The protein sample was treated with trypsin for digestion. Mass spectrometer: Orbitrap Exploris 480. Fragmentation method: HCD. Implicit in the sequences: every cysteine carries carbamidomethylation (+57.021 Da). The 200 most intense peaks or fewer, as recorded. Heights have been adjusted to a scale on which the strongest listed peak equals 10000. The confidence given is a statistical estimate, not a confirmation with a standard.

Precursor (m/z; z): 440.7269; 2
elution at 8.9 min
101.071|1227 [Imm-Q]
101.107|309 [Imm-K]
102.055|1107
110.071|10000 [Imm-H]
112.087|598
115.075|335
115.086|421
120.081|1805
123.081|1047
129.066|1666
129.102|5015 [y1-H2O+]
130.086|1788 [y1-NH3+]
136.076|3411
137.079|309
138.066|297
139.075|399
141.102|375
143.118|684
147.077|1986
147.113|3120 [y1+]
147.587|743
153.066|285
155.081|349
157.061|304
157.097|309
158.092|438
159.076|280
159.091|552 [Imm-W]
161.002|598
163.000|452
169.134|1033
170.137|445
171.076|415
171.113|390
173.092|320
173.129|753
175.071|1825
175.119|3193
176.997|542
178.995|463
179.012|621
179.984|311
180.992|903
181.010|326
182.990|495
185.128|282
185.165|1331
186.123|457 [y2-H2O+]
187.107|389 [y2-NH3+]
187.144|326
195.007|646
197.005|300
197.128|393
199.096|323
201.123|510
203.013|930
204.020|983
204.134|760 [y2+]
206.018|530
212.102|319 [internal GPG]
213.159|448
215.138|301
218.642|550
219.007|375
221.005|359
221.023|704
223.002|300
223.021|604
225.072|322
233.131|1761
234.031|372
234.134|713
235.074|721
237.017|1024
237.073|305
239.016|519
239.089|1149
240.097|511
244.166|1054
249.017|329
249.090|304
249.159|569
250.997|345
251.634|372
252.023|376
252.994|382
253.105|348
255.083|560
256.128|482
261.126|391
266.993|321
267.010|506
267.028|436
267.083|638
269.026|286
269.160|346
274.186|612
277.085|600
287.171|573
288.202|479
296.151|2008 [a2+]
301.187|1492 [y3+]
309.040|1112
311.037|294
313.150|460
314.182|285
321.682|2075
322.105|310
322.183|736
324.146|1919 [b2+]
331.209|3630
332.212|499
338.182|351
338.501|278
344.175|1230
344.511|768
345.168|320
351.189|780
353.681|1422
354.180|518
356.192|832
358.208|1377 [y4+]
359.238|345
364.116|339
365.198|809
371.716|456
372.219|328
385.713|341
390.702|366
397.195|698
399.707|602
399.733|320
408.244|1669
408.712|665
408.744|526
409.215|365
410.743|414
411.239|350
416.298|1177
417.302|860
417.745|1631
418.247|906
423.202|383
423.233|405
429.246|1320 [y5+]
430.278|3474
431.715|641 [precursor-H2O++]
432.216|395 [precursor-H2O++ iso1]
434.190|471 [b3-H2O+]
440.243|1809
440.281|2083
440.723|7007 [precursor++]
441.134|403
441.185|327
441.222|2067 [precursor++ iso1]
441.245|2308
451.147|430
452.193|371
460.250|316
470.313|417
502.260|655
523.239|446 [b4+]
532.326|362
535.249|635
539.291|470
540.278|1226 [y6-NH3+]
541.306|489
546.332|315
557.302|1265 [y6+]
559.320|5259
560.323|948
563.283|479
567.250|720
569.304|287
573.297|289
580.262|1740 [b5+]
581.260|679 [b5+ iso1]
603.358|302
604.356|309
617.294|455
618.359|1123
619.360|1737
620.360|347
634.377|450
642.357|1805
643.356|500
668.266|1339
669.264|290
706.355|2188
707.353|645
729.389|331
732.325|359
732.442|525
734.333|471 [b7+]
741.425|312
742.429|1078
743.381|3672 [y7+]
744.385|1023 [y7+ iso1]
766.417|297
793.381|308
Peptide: HWQAGPGK (99%)
Mods: none | Chemical formula: C40H57N13O10 | Calculated monoisotopic mass: 879.4351 Da | Intensity explained: 30% | Cleavages seen: 7 of 7 | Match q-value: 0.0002 | Order taken from the database: none